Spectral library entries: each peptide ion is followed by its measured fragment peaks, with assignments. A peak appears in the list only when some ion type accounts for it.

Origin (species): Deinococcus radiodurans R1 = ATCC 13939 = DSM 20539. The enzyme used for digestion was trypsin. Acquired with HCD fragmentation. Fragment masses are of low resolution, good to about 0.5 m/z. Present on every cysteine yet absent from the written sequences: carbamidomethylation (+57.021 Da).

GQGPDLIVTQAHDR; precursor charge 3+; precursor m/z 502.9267
157.1 8 y1-H2O
169.1 37 b2-NH3
175.2 29 y1
186.1 43 b2
225.1 12 b3-H2O
243.2 12 b3
290.2 11 y2
427.3 14 y3
498.4 41 y4
499.2 9 y4 isotope
609.3 11 b12^2 or y5-NH3
626.4 52 y5
661.4 16 y12^2
727.4 100 y6
728.4 28 y6 isotope
826.6 85 y7
827.6 22 y7 isotope
939.6 28 y8
940.6 19 y8 isotope
1052.8 9 y9
ID confidence: 99%

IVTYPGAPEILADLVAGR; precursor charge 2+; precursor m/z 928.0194
185.2 17 a2
195.2 6 b2-H2O
213.2 26 b2
303.3 16 y3
314.3 23 b3
630.5 6 y6
690.0 10 y14^2
702.6 8 b7
781.7 9 b8-H2O
814.7 10 y8
909.7 17 y9-H2O
1153.9 53 y11
1224.8 8 y12
1282.1 13 y13
1379.1 100 y14
1379.9 43 y14 isotope
1643.2 12 y16
ID confidence: 99%

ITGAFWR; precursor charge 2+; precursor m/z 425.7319
120.2 30 F immonium
159.2 10 W immonium
175.2 23 y1
187.2 34 a2
215.2 15 b2
244.2 9 a3
344.2 14 y2-NH3
508.4 15 y3
636.4 98 y5
637.4 13 y5 isotope
676.5 5 b6
737.5 100 y6
738.6 13 y6 isotope
ID confidence: 99%